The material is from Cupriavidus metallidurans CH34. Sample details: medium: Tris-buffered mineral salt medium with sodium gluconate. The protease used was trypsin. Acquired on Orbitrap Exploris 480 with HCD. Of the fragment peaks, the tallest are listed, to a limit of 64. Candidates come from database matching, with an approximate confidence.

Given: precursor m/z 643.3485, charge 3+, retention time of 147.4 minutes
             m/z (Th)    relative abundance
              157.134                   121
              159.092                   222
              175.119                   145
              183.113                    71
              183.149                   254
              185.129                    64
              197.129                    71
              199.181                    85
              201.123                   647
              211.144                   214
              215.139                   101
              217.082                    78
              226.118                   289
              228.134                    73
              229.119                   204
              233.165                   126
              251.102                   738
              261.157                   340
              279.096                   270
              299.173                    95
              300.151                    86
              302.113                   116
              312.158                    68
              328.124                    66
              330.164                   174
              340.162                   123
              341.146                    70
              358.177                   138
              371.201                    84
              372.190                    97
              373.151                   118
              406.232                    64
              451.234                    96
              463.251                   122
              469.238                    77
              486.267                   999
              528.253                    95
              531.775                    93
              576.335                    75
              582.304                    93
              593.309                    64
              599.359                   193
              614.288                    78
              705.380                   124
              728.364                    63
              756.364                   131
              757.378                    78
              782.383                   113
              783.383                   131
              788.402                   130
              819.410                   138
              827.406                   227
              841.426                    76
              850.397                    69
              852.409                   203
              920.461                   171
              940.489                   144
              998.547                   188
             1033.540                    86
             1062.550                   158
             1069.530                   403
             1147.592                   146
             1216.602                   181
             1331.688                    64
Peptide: DLAGVHYALEFLIPQNK
Confidence: confident
Modifications: none
Formula: C90H138N22O25
Calculated mass: 1927.0203 Da
Matched intensity: 39%
Bonds covered: 11 of 16
Order not shown by the fragments: D1-L2, G4-H6, P14-Q15, N16-K17
Fragment assignments:
ion	m/z
a2	201.123
internal AGV	228.134
b2	229.119
y2	261.157
b3	300.151
internal PQN	340.162
y3-18	371.201
y3-17	372.190
y4-17	469.238
y4	486.267
b6	593.309
y5	599.359
b7	756.364
b8	827.406
b9	940.489
b10	1069.530
b11	1216.602